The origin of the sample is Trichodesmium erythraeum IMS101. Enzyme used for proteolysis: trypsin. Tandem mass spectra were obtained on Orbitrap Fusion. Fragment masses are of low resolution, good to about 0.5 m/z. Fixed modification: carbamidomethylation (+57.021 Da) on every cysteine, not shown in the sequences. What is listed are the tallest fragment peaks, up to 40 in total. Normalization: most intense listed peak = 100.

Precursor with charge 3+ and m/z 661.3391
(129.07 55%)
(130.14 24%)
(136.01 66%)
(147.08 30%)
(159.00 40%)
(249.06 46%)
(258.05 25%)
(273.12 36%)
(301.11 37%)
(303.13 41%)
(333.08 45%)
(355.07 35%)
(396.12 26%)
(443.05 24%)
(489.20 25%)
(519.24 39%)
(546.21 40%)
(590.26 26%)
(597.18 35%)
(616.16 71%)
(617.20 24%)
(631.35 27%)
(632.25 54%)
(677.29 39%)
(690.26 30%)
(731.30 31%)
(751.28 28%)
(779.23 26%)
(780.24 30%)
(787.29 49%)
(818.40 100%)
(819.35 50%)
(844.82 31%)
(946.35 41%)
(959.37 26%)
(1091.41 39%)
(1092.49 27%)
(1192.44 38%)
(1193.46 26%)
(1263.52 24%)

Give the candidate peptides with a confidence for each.
LYQENAATCISVLTDRK [very high, 99%]

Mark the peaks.
y1-H2O 129.07 | imm Y 136.01 | y1 147.08 | a2 249.06 | y2 303.13 | b7²⁺ 396.12 | y4 519.24 | y9²⁺ 546.21 | y10²⁺ 597.18 | y5 632.25 | y6 731.30 | y14-H2O²⁺ 780.24 | y7 818.40 | y7 M+1 819.35 | y9 1091.41 | y9 M+1 1092.49 | y10 1192.44 | y10 M+1 1193.46 | y11 1263.52

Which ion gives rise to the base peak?
For m/z 818.40, the assignment is y7: the last 7 residues (SVLTDRK), charge 1+.

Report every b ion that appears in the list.
b7.